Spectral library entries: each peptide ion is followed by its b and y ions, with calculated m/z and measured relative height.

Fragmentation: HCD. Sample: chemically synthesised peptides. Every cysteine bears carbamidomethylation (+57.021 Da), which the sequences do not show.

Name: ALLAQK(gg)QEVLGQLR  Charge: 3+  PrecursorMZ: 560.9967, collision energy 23
748.93;9999 <y12++> / 692.39;5600 <y11++> / 473.28;5097 <y4> / 586.37;5000 <y5> / 185.13;3300 <b2> /
656.87;1800 <y10++> / 298.21;1700 <b3> / 548.31;1700 <b9++> / 685.44;1700 <y6> / 498.78;1500 <b8++> /
814.48;1200 <y7> / 592.84;1100 <y9++> / 293.69;700 <y5++> / 369.25;700 <b4> / 996.55;700 <b8> /
1095.62;600 <b9> / 497.31;500 <b5> / 604.85;500 <b10++> / 942.54;400 <y8> / 175.12;300 <y1> /
416.26;300 <y3> / 739.45;300 <b6> / 867.50;300 <b7> / 288.20;200 <y2> / 343.22;200 <y6++> /
434.26;200 <b7++> / 1184.67;200 <y9>

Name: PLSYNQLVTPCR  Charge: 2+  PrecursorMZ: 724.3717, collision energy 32
1237.60;9999 <y10> / 533.25;5497 <y4> / 632.32;4899 <y5> / 745.40;4699 <y6> / 987.50;4699 <y8> /
432.20;4599 <y3> / 211.14;3501 <b2> / 1150.57;3100 <y9> / 873.46;3000 <y7> / 298.18;2900 <b3> /
1350.68;1899 <y11> / 175.12;800 <y1> / 575.28;700 <b5> / 703.34;700 <b6> / 816.43;500 <b7> /
461.24;400 <b4> / 915.49;300 <b8> / 335.15;200 <y2> / 1016.54;200 <b9>

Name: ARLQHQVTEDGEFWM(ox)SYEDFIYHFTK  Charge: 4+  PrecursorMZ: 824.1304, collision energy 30
682.83;9999 <b12++> / 756.37;9398 <b13++> / 367.71;7099 <b6++> / 606.35;3798 <b5> / 695.35;3601 <y5> /
532.29;3401 <y4> / 849.41;3300 <b14++> / 1070.53;3200 <y8> / 1199.57;2800 <y9> / 395.23;2300 <y3> /
417.24;2199 <b7++> / 1449.67;2099 <y11> / 922.92;1899 <b15++> / 955.50;1899 <y7> / 589.80;1800 <b10++> /
734.41;1400 <b6> / 147.11;1200 <y1> / 618.31;1100 <b11++> / 833.47;1100 <b7> / 1362.64;1100 <y10> /
248.16;1000 <y2> / 469.29;1000 <b4> / 725.34;1000 <y11++> / 966.44;1000 <b16++> / 467.76;600 <b8++> /
1058.46;600 <y16++> / 303.68;500 <b5++> / 798.86;500 <y12++> / 891.90;500 <y13++> / 965.43;500 <y14++> /
1178.59;500 <b10> / 1231.02;500 <y19++> / 566.61;400 <b14+++> / 615.62;400 <b15+++>

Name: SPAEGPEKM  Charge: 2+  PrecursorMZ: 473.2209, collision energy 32
761.35;9999 <y7> / 561.27;8798 <y5> / 429.70;8500 <y8++> / 185.09;7499 <b2> / 278.15;5000 <y2> /
256.13;4899 <b3> / 690.31;4799 <y6> / 150.06;3100 <y1> / 385.17;2600 <b4> / 504.25;2500 <y4> /
442.19;1400 <b5> / 668.29;1300 <b7> / 858.40;1100 <y8> / 407.20;400 <y3> / 796.38;400 <b8> /
252.63;200 <y4++> / 539.25;200 <b6>

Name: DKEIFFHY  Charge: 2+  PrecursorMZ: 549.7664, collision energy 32
319.14;9999 <y2> / 855.40;5898 <y6> / 726.36;4599 <y5> / 373.17;3999 <b3> / 613.28;3798 <y4> /
466.21;3200 <y3> / 244.13;2800 <b2> / 492.25;1999 <y7++> / 780.39;1700 <b6> / 182.08;1300 <y1> /
459.23;1100 <b7++> / 486.26;900 <b4> / 633.32;700 <b5> / 917.45;500 <b7>

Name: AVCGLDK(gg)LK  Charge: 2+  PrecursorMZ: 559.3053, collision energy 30
474.25;9999 <y7++> / 947.50;9501 <y7> / 787.47;8100 <y6> / 617.36;3501 <y4> / 171.11;3401 <b2> /
331.14;2400 <b3> / 730.45;1899 <y5> / 502.33;1500 <y3> / 147.11;1400 <y1> / 523.79;900 <y8++> /
260.20;800 <y2> / 388.16;400 <b4> / 971.50;200 <b8> / 501.25;100 <b5> / 1046.57;100 <y8>

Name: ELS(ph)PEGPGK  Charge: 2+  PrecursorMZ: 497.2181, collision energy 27
358.21;9999 <y4> / 584.30;7201 <y6> / 751.30;3401 <y7> / 301.19;3300 <y3> / 487.25;2500 <y5> /
243.13;1800 <b2> / 147.11;1600 <y1> / 204.13;1400 <y2> / 292.66;1200 <y6++> / 410.13;700 <b3> /
432.70;500 <y8++> / 376.15;300 <y7++> / 864.39;200 <y8>

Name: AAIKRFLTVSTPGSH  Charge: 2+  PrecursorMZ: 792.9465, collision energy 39
156.08;9999 <y1> / 397.18;4499 <y4> / 243.11;2600 <y2> / 300.13;1400 <y3> / 540.36;700 <b5> /
901.56;400 <b8> / 1000.63;300 <b9> / 1087.66;300 <b10> / 1188.71;300 <b11> / 1342.78;300 <b13> /
143.08;200 <b2> / 498.23;200 <y5> / 687.43;200 <b6>

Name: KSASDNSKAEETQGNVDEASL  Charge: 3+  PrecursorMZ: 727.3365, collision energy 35
219.13;9999 <y2> / 132.10;5097 <y1> / 774.35;2600 <b15++> / 881.40;1899 <b17++> / 489.23;1300 <b5> /
690.31;1200 <b7> / 688.82;1100 <b13++> / 717.33;1100 <b14++> / 603.27;1000 <b6> / 818.40;1000 <b8> /
216.13;800 <b2> / 823.88;800 <b16++> / 574.26;700 <b11++> / 624.79;700 <b12++> / 633.31;700 <y6> /
290.17;600 <y3> / 1018.48;600 <b10> / 287.17;500 <b3> / 889.44;500 <b9> / 1147.52;500 <b11> /
374.20;400 <b4> / 509.74;400 <b10++> / 945.92;400 <b18++> / 932.43;300 <y9> / 1248.57;300 <b12> /
445.22;200 <b9++> / 947.42;200 <y18++> / 534.24;100 <y5>

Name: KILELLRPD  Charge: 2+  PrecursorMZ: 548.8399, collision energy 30
855.49;9999 <y7> / 968.58;3798 <y8> / 742.41;3100 <y6> / 613.37;1700 <y5> / 231.10;1300 <y2> /
500.28;1300 <y4> / 242.19;900 <b2> / 387.20;800 <y3> / 134.04;700 <y1> / 355.27;600 <b3> /
433.79;400 <b7++> / 866.58;400 <b7> / 484.31;300 <b4> / 597.40;300 <b5> / 710.48;200 <b6>